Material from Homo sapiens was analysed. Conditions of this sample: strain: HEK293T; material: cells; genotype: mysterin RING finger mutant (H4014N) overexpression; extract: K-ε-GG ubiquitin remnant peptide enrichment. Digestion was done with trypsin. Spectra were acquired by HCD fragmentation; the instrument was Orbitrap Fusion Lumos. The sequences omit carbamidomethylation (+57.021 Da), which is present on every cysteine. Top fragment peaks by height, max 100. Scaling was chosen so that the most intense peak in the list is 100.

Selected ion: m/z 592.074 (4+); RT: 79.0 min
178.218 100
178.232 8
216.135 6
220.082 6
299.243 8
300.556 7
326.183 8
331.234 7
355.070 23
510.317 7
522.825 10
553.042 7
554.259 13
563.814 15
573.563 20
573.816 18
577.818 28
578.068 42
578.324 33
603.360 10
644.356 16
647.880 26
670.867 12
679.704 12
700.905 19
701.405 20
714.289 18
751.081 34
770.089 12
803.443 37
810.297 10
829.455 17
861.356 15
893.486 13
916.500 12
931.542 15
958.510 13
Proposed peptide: SK[GG]HLQEQLNELKTEIEALK, probability 90%
Modified residues: a diglycine remnant of ubiquitin on K2
Theoretical neutral mass: 2364.2649 Da
Share of listed intensity explained: 28%
Bonds covered: 8 of 18
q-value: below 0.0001
Protein match: Merlin (NF2, P35240)
Measured neutral mass: 2364.267 Da
Explained peaks: 803.443 = y7 | 578.324 = y10-H2O++ | 701.405 = y12++ M+1 | 700.905 = y12++ | 829.455 = y14++ | 644.356 = y11++ | 931.542 = y8 | 893.486 = y15++ | 522.825 = y9++ | 331.234 = y3